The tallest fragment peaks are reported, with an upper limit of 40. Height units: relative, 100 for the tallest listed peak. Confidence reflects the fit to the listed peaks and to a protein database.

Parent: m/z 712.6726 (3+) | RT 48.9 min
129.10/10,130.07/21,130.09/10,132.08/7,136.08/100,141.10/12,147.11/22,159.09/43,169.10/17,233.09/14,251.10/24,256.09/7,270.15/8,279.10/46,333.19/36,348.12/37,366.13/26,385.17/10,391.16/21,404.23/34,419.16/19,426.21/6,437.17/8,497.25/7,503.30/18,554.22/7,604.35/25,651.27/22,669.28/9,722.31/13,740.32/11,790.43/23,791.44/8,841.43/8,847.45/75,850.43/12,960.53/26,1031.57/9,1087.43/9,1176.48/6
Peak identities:
- 147.11: y1 +K
- 333.19: y2 +W
- 404.23: y3 +A
- 503.30: y4 +V
- 604.35: y5 +T
- 790.43: y6 +W
- 847.45: y7 +G
- 960.53: y8 +L
- 1031.57: y9 +A
- 850.43: y17++
- 279.10: b2 +YD
- 366.13: b3 +S
- 437.17: b4 +A
- 1176.48: b13
- 129.10: y1-H2O
- 130.09: y1-NH3
- 841.43: y17-H2O++
- 348.12: b3-H2O
- 419.16: b4-H2O
- 1087.43: b12-H2O
- 251.10: a2
- 141.10: internal-AP-CO
- 169.10: internal-AP
- 256.09: internal-T[Dehydrated]DG
- 136.08: Y immonium
- 159.09: W immonium
Candidate: YDSAPAT[Dehydrated]DGSGTALGWTVAWK
How sure: very low, 25%
Other possibilities: YDSAPATDGSGT[Dehydrated]ALGWTVAWK - very low, 25%; YDSAPATD[Dehydrated]GSGTALGWTVAWK - very low, 20%; YDSAPATDGS[Dehydrated]GTALGWTVAWK - very low, 20%
The fragments leave the site open.
Protein: Streptavidin (P22629) | Residues: 84-104 | Neutral mass: 2134.996 Da

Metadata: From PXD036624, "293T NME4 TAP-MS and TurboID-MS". The sample derives from Homo sapiens. Conditions of this sample: strain: HEK293T; material: cells; treatment: bait: NME4. Protein digestion was performed with trypsin. Setup: Q Exactive HF, HCD.